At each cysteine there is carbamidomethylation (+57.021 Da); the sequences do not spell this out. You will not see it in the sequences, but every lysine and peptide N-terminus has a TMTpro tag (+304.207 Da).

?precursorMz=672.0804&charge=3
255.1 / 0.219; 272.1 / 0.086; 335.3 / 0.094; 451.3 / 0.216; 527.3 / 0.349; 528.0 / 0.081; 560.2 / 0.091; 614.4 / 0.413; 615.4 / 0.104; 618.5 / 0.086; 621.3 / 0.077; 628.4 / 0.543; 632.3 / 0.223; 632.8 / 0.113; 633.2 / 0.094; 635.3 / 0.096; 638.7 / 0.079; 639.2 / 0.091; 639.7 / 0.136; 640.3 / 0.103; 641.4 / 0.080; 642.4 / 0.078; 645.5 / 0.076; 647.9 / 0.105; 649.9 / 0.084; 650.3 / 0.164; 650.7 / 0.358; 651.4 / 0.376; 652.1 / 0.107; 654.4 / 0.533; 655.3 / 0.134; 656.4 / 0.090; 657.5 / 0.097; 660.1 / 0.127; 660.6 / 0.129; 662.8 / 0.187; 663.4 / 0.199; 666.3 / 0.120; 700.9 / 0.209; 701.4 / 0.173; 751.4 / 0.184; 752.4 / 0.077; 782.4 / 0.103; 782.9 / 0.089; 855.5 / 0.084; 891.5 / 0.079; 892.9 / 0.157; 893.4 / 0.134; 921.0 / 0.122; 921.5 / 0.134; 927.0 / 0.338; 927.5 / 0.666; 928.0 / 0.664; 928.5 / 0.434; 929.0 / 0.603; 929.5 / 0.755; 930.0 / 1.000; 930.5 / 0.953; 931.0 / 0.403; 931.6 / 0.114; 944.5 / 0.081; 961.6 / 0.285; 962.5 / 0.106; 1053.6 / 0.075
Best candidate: STQKPLHYK - good
Formula: C74[13C]21H155N17[15N]6O23 | Share of listed intensity explained: 18% | Bonds covered: 5 of 8 | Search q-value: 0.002 | Species: Homo sapiens | Precursor neutral mass: 2013.219 Da | Order not shown by the fragments: S1-Q3, P5-L6
Peak identities: y1 (451.3), b4²⁺ (527.3), y2 (614.4), y2+i (615.4), b3 (621.3), b6²⁺ (632.3), precursor-H2O³⁺ (666.3), b7²⁺ (700.9), y3 (751.4), y3+i (752.4), b8²⁺ (782.4), y5 (961.6), y5+i (962.5), b4 (1053.6)

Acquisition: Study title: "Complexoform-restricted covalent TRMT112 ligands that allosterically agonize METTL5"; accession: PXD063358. Source organism: Homo sapiens. Experimental condition: strain: Ramos; material: cells; extract: streptavidin enrichment of probe-labelled proteins (protein-directed ABPP); method: TMT multiplex, MS3, Orbitrap; multiplexed conditions: DMSO or competitors FWG-1A, FWG-1B, FWG-2A, FWG-2B (50 µM, 3 h) followed by alkyne probes FWG-3A, FWG-3B, FWG-4A, FWG-4B (10 µM, 1 h); fraction: 10. Protein digestion was performed with trypsin. Fragmentation by CID. The fragment scans are low resolution (about ±0.5 m/z).